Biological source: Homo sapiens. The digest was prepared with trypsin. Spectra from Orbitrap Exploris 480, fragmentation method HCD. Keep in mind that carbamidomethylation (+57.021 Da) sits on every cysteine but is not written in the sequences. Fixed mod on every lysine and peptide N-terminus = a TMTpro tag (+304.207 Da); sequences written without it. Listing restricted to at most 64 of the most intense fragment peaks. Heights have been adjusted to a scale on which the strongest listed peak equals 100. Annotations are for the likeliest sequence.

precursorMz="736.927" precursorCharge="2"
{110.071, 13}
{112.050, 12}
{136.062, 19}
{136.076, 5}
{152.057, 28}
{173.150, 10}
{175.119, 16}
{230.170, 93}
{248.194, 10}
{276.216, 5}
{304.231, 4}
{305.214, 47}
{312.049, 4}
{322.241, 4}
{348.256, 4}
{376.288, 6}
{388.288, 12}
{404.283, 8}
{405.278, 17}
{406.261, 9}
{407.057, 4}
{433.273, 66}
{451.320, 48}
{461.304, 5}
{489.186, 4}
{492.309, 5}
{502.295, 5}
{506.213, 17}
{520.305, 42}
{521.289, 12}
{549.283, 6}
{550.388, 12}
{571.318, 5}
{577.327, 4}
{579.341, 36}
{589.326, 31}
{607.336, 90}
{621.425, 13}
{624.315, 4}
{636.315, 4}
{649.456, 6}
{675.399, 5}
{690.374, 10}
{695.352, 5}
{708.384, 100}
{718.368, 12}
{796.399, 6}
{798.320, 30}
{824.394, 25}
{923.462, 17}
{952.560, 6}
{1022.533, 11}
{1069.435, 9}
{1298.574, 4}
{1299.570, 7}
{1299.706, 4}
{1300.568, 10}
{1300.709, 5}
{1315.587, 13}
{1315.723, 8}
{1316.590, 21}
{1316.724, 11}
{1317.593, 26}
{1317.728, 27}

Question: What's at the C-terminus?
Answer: Lysine, written K.

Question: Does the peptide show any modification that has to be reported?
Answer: No reportable modification.

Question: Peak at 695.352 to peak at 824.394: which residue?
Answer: Observed 129.042, residue mass 129.043, matched to glutamate (E).

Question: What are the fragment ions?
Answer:
m/z 451.320: y(1)
m/z 550.388: y(2)
m/z 649.456: y(3)
m/z 433.273: y(5)^2+
m/z 952.560: y(6)
m/z 406.261: b(1)
m/z 521.289: b(2)
m/z 695.352: b(4)
m/z 824.394: b(5)
m/z 923.462: b(6)
m/z 1022.533: b(7)
m/z 796.399: a(5)
m/z 305.214: cleaved tag

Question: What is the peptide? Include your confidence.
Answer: TDSSEVVK
How sure: 99%
Probably mixed in: VGVDYEGGGCR, charge 2, m/z 736.86; its peaks: y(1) 175.119, b(2) 461.304, y(5) 506.213, b(4) 675.399, y(7) 798.320, y(10) 1069.435